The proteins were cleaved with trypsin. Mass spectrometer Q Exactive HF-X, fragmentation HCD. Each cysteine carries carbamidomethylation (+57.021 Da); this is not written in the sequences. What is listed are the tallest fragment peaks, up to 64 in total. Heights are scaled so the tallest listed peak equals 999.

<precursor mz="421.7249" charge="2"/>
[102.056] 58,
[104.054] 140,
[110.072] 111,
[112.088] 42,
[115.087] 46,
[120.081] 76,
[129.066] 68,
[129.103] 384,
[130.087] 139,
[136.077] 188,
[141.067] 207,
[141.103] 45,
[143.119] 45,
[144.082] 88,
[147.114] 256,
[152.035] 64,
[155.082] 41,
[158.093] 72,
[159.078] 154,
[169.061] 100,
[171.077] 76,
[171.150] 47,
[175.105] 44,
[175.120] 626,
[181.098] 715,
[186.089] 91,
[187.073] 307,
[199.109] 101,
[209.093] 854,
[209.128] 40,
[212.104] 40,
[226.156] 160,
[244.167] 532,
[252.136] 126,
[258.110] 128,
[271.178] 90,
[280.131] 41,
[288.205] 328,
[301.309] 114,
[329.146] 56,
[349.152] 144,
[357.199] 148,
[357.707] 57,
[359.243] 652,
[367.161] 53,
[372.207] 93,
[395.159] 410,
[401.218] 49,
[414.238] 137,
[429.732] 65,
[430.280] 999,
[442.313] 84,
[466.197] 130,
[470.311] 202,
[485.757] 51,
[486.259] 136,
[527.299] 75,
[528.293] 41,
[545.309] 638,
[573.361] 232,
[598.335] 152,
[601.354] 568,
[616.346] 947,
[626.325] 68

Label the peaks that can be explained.
a1	102.056
imm(R-NH3)	112.088
y1-NH3	158.093
internal AD-CO	159.078
y1	175.120
internal AD	187.073
a2	199.109
b2-H2O	209.093
internal ADA	258.110
y2-NH3	271.178
b3-H2O	280.131
y2	288.205
internal ADAA	329.146
y7++	357.199
y3	359.243
b4-H2O	395.159
y4	430.280
b5-H2O	466.197
y5-H2O	527.299
y5	545.309
y6-H2O	598.335
y6	616.346

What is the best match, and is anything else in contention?
EPADAAIR (0.99)

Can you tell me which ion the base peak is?
The identity of the m/z 430.280 peak is y4: the last 4 residues (AAIR), charge 1+.